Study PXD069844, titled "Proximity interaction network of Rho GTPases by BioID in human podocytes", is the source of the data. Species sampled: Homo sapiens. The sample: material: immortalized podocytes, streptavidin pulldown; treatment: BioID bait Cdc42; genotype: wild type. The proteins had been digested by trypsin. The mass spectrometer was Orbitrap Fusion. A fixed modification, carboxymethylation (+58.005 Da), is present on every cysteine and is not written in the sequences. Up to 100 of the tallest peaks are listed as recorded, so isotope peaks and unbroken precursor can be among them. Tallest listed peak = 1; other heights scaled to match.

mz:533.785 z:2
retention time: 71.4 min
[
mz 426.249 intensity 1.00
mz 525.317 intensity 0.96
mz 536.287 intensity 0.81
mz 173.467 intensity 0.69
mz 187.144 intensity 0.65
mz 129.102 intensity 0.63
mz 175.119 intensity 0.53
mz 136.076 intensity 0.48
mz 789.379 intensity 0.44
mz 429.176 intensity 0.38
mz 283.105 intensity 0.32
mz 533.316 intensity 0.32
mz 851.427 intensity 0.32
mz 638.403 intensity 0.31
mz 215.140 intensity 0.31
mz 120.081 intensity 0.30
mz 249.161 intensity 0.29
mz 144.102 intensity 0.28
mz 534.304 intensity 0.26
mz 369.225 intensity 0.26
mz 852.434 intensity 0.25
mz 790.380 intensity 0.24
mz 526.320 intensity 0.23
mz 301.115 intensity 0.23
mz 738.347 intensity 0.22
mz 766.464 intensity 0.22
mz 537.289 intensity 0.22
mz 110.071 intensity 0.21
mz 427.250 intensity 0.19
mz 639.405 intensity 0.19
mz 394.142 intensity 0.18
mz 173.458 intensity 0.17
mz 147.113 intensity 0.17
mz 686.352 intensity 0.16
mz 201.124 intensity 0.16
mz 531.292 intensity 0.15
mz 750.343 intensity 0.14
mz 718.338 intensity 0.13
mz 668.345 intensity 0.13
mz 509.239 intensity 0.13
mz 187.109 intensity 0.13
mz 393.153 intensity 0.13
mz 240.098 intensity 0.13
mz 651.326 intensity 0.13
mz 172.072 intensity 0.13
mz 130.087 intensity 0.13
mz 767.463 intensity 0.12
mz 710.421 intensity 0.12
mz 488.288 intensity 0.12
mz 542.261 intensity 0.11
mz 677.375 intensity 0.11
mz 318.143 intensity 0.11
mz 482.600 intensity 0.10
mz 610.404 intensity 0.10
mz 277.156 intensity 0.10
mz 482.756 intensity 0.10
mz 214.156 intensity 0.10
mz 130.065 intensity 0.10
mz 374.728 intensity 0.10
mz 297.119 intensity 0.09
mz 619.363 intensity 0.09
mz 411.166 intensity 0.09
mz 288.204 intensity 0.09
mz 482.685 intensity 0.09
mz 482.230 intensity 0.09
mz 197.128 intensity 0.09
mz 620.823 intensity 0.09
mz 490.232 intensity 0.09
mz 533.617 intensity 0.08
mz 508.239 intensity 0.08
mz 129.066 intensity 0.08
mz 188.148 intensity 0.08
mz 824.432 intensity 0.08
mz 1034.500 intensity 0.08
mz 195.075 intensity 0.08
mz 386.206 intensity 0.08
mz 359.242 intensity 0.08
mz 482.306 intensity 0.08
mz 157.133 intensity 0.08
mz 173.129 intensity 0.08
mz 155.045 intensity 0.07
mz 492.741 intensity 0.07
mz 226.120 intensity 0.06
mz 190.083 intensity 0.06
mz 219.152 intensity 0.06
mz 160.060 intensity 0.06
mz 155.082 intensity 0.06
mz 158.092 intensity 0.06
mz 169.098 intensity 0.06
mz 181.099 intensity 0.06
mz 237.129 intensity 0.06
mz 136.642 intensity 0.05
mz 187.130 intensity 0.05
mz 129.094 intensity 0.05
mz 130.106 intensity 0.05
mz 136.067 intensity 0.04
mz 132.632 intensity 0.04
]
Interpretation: (fo)-SGQQIVGPPR (moderate, 70%); or S(fo)GQQIVGPPR (very low, 15%)
Too few site-determining ions to place the modification firmly.
Species: Homo sapiens
Identified fragments, taking the likeliest candidate: 155.045 -> b2-H2O, 158.092 -> y1-NH3, 175.119 -> y1, 283.105 -> b3-H2O, 301.115 -> b3, 369.225 -> y3, 411.166 -> b4-H2O, 426.249 -> y4, 427.250 -> y4 13C, 429.176 -> b4, 525.317 -> y5, 526.320 -> y5 13C, 542.261 -> b5, 638.403 -> y6, 639.405 -> y6 13C, 766.464 -> y7, 767.463 -> y7 13C